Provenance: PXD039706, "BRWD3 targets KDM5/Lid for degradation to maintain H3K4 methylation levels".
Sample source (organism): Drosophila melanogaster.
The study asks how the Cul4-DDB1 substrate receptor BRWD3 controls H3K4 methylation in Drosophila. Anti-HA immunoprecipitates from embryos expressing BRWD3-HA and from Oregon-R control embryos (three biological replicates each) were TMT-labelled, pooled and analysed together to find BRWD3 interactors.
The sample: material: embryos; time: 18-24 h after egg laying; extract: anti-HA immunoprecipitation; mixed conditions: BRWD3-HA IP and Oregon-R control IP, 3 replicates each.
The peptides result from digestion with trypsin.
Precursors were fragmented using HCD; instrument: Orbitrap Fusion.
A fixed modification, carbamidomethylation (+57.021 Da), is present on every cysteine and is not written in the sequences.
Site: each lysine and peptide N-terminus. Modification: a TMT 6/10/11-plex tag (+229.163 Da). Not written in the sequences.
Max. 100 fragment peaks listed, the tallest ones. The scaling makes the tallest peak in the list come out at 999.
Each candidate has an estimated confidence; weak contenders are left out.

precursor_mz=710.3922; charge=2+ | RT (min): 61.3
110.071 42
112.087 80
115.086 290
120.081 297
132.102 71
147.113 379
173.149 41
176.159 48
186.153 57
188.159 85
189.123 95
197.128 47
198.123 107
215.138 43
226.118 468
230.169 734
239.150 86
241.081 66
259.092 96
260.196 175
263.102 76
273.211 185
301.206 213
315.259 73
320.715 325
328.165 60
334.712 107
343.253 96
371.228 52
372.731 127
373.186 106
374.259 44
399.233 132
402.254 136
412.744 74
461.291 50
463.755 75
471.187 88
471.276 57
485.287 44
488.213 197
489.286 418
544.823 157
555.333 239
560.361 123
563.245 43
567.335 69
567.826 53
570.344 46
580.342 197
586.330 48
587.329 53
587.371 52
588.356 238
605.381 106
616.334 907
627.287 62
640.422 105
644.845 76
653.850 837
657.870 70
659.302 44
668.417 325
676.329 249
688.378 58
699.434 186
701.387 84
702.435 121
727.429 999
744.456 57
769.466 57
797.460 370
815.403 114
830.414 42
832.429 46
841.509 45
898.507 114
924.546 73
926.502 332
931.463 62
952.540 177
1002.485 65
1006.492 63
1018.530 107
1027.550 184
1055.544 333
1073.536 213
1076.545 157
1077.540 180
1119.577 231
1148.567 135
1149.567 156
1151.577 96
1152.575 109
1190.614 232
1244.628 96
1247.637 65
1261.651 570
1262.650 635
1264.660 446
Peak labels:
132.102,y1
189.123,y2
676.329,y6
832.429,y7
1018.530,y9
1119.577,y10
301.206,b1
402.254,b2
489.286,b3
588.356,b4
744.456,b5
372.731,b5^2
841.509,b6
485.287,b7^2
616.334,b9^2
644.845,b10^2
659.302,y6-17
815.403,y7-17
471.276,b3-18
570.344,b4-18
727.429,b5-17
412.744,b6-17^2
952.540,b7-17
273.211,a1
374.259,a2
461.291,a3
560.361,a4
701.387,prec-18^2
373.186,int(PQF)
488.213,int(PQFD)
112.087,imm R-17
120.081,imm F
230.169,intact tag
Peptide call: ATSVRPQFDGL - very high
Modified residues: only the fixed ones
Chemical formula: C60[13C]4H103N16[15N]O19
Monoisotopic mass: 1418.7721 Da
Bonds covered: 9 of 10
Termini: one end was not made by the enzyme